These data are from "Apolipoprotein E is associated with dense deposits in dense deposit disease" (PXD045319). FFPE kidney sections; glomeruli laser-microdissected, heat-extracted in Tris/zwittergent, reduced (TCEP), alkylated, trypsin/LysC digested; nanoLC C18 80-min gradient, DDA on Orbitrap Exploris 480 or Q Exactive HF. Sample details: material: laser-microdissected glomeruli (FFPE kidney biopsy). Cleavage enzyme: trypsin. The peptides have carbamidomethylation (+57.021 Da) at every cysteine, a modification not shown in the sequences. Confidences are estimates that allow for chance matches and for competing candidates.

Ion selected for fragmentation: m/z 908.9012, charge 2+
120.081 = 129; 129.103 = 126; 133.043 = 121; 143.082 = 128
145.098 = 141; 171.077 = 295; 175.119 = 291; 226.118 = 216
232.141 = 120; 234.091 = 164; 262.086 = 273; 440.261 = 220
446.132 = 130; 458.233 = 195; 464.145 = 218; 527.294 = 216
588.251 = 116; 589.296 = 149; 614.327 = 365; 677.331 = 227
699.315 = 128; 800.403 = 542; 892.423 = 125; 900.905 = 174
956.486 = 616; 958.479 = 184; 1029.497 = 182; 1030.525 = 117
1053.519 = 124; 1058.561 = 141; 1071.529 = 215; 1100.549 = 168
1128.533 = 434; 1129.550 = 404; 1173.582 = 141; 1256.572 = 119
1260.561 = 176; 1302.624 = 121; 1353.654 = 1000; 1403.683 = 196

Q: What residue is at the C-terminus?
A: Arginine, symbol R.

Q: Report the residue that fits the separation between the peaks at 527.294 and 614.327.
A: Subtraction gives 87.033, which matches the residue mass of serine (S) (87.032).

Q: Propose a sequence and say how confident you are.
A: CTSDPQGN[Deamidated]GVWSSPAPR [high]

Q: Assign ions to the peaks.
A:
m/z 1353.654: y13
m/z 956.486: y9
m/z 800.403: y7
m/z 1128.533: y11
m/z 614.327: y6
m/z 175.119: y1
m/z 262.086: b2
m/z 677.331: y13^2
m/z 440.261: y4
m/z 464.145: b4
m/z 527.294: y5
m/z 226.118: int PQ
m/z 1071.529: y10
m/z 234.091: a2
m/z 446.132: b4-H2O
m/z 1053.519: y10-H2O
m/z 133.043: a1

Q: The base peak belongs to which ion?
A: Peak at m/z 1353.654, assigned y13: the last 13 residues (PQGNGVWSSPAPR), charge 1+.

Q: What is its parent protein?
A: Complement receptor type 1 (CR1, P17927), residues 470 to 486.